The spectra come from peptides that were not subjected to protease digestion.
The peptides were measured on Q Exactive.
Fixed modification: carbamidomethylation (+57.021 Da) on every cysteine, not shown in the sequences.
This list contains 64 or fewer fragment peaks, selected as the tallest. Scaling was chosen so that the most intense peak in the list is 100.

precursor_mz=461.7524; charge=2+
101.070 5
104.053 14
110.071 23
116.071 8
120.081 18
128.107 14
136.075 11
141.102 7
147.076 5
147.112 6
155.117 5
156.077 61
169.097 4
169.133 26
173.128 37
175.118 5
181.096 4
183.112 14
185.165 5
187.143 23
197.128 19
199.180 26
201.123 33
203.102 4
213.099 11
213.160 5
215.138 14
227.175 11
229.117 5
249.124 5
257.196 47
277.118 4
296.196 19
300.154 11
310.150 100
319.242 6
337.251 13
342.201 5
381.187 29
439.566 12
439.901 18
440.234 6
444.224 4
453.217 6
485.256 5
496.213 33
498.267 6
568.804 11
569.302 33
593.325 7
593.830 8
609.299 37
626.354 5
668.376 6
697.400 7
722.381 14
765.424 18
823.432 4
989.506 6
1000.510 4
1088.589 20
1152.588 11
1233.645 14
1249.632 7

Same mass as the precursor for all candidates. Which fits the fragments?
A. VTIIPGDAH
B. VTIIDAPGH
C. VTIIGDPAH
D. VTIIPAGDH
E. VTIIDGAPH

Choice B (VTIIDAPGH). The b and y ion matches total 6 for A, 9 for B, 6 for C, 6 for D and 7 for E.

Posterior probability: 0.99
Marked peaks: 110.07: imm(H) | 141.10: internal AP-CO | 156.08: y1 | 169.10: internal AP | 173.13: a2 | 183.11: b2-H2O | 187.14: internal TI-CO | 197.13: internal TI-H2O | 199.18: internal II-CO | 201.12: b2 | 213.10: y2 | 215.14: internal TI | 227.18: internal II | 229.12: internal ID | 296.20: b3-H2O | 300.15: internal IDA | 310.15: y3 | 342.20: internal IID | 381.19: y4 | 496.21: y5 | 609.30: y6 | 722.38: y7 | 823.43: y8